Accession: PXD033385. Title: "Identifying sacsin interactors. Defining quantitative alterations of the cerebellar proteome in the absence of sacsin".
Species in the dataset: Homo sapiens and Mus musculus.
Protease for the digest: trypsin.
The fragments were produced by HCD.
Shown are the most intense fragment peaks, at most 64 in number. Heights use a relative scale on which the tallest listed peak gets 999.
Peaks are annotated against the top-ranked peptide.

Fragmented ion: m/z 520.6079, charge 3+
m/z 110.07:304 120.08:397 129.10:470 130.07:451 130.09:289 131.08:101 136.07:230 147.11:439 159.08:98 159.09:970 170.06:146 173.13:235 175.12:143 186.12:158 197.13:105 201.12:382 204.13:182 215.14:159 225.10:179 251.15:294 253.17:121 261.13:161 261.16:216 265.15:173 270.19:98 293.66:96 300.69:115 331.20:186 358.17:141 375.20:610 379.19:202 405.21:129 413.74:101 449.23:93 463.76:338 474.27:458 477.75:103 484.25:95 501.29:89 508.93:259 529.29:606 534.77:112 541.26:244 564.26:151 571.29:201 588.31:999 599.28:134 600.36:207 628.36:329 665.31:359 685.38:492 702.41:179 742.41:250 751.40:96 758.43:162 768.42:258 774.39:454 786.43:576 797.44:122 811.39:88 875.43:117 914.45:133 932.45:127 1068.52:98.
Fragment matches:
147.11,y1+
204.13,y2+
261.16,y3+
131.08,y3++
375.20,y4+
474.27,y5+
588.31,y6+
774.39,y7+
875.43,y8+
932.45,y9+
270.19,b2+
529.29,b4+
265.15,b4++
628.36,b5+
685.38,b6+
786.43,b7+
129.10,y1-H2O+
130.09,y1-NH3+
186.12,y2-H2O+
358.17,y4-NH3+
571.29,y6-NH3+
379.19,y7-NH3++
914.45,y9-H2O+
253.17,b2-NH3+
768.42,b7-H2O+
477.75,b8-H2O++
534.77,b9-H2O++
501.29,a4+
600.36,a5+
758.43,a7+
159.08,GT internal
159.09,immonium W
Top candidate: IRVC(+57.02)VGTWNVNGGK
How sure: very strong, 99%
Not ruled out: none
Molecular formula: C67H110N22O19S
Calculated monoisotopic mass: 1558.8038 Da
Explained intensity: 61%
Backbone bonds with an ion: 11 of 13
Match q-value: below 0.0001
Neutral mass: 1558.802 Da
Residues whose order the peaks leave open: I1-R2, V3-C4